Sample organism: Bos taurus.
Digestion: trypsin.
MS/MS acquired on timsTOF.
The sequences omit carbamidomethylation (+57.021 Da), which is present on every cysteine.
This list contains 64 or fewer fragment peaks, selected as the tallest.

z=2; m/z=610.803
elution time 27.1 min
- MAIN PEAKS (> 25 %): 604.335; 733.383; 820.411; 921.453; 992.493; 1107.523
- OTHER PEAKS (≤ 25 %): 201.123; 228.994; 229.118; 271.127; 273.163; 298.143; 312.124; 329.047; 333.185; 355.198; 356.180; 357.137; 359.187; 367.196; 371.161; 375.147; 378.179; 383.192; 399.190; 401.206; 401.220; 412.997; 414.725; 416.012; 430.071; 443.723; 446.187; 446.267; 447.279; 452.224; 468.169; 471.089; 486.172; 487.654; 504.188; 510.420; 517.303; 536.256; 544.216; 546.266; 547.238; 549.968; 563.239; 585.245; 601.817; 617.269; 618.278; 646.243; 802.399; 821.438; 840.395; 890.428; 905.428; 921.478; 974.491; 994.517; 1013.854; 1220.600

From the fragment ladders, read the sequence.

For the precursor at m/z 610.803 in charge state 2+, the neutral mass is 1219.591 Da.

The y ions, taken from the C-terminus, build up from water plus a proton (19.018):
y 333.185: +314.167 = tentatively K + W, order unknown
y 446.267: +113.082 = L/I
y 517.303: +71.036 = A
y 604.335: +87.032 = S
y 733.383: +129.048 = E
y 820.411: +87.028 = S
y 921.453: +101.042 = T
y 992.493: +71.040 = A
y 1107.523: +115.030 = D
Spacing between the final y ion and MH+: 113.08 = L/I

The b-ion series, read from the N-terminus, with a start of 1.007 (one proton):
b2 229.118: +228.111 = tentatively D + L/I, or E + V, or M + P, order unknown
b4 401.206: +172.088 = tentatively A + T, order unknown
b6 617.269: +216.063 = tentatively D + T, or E + S, order unknown

What the steps support is LDATSESAL{314.167}; they leave the rest open. I and L are not distinguished.

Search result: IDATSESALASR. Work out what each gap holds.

314.167 Da is ASR, whose residues add up to 314.170.
Total: 1219.604 Da calculated, 1219.591 Da from the precursor.

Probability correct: 99%
Fragment annotation: 201.123 -> a2, 229.118 -> b2, 333.185 -> y3, 367.196 -> y7²⁺, 375.147 -> internal DATS, 383.192 -> b4-H2O, 401.206 -> b4, 446.267 -> y4, 452.224 -> y9-H2O²⁺, 517.303 -> y5, 604.335 -> y6, 617.269 -> b6, 733.383 -> y7, 802.399 -> y8-H2O, 820.411 -> y8, 921.453 -> y9, 974.491 -> y10-H2O, 992.493 -> y10, 1107.523 -> y11, 1220.600 -> prec